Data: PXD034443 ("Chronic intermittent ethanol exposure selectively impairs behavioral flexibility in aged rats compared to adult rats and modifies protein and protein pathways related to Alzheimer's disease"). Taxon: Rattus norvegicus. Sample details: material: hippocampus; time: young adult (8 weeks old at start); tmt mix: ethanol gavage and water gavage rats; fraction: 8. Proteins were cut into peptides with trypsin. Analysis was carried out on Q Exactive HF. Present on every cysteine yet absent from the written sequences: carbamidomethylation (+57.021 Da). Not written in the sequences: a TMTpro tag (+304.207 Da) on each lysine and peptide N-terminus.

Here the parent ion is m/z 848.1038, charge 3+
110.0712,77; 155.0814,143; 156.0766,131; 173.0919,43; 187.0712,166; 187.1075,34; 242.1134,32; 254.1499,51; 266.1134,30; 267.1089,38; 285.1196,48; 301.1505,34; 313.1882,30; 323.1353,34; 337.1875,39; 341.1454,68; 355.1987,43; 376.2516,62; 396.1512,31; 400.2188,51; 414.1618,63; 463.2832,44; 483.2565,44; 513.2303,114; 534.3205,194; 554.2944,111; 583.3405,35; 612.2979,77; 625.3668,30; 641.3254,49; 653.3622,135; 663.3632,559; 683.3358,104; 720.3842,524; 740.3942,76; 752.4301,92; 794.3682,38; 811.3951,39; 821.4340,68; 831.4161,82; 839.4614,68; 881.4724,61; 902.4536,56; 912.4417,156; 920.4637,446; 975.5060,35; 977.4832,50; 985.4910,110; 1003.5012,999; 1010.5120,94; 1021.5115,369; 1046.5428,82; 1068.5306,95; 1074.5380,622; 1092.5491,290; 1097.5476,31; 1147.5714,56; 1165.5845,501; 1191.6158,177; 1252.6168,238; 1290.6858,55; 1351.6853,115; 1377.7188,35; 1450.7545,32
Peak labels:
110.0712	imm. H
155.0814	int(PG)
156.0766	y1
173.0919	int(AT)
187.0712	int(EG)
187.1075	int(VS)
242.1134	int(SPG)
254.1499	int(PGV)
267.1089	y2-H2O
285.1196	y2
301.1505	int(TQA)
355.1987	int(PGVT)
376.2516	b1
396.1512	y3-H2O
400.2188	int(VTQA)
414.1618	y3
463.2832	b2
483.2565	int(PGVTQ)
513.2303	y4
534.3205	b3
554.2944	int(PGVTQA)
612.2979	y5
663.3632	b4
683.3358	y6
720.3842	b5
794.3682	y7-NH3
811.3951	y7
831.4161	b6-H2O
902.4536	b7-H2O
912.4417	y8
920.4637	b7
1003.5012	b8-H2O
1021.5115	b8
1068.5306	y10
1074.5380	b9-H2O
1092.5491	b9
1147.5714	y11-H2O
1165.5845	y11
1191.6158	b10
1252.6168	y12
1290.6858	b11
1351.6853	y13
1377.7188	b12
1450.7545	y14
Peptide matches:
  ASAEGEATAVVSPGVTQAVVEEH - near certain
Formula: C102[13C]7H177N27[15N]2O40
Error: +0.5 ppm
Protein match: Microtubule-associated protein 1B (Map1b, P15205)
Species: Rattus norvegicus